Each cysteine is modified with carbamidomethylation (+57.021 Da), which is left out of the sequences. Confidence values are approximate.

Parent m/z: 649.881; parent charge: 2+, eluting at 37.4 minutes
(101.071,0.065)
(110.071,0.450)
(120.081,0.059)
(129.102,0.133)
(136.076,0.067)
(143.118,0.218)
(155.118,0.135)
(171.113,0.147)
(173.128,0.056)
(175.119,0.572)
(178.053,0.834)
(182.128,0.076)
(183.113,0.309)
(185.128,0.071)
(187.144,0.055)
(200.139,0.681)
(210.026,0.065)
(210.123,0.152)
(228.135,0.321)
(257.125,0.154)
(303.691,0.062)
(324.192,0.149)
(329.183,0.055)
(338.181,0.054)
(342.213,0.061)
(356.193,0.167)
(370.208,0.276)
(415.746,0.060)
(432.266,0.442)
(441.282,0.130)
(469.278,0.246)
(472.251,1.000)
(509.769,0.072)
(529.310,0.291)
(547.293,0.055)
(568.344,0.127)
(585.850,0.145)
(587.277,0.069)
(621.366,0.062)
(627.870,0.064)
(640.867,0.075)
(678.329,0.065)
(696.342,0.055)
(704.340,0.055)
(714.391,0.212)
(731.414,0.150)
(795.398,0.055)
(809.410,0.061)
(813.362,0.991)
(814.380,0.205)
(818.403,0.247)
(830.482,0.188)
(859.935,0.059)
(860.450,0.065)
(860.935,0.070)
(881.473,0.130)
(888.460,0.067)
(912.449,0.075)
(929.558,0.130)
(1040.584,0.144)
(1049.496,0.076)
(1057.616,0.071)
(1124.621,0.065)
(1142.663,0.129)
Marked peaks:
ion	m/z
y1+ +R	175.119
y3+ +TR	432.266
y4+ +D	547.293
y6+ +LA	731.414
y7+ +V	830.482
y7++	415.746
y8+ +V	929.558
y10+ +GA	1057.616
y10++	529.310
y11++ +I	585.850
y12++ +A	621.366
b5+	370.208
b6+ +V	469.278
b7+ +V	568.344
y6-NH3+	714.391
y10-NH3+	1040.584
a2+	101.071
a5+	342.213
a6+	441.282
precursor-H2O++	640.867
internal GAV	228.135
Likeliest peptide: GAIGAVVLADTRR
Match confidence: medium, 65%
Lower-ranked matches: GALGAVVLADTRR (very low, 35%)
Leucine and isoleucine cannot be told apart here.

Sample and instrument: Sampled organism(s): Amycolatopsis mediterranei S699. Experimental condition: material: cells. The protease used was trypsin. What were the spectra measured on? Q Exactive.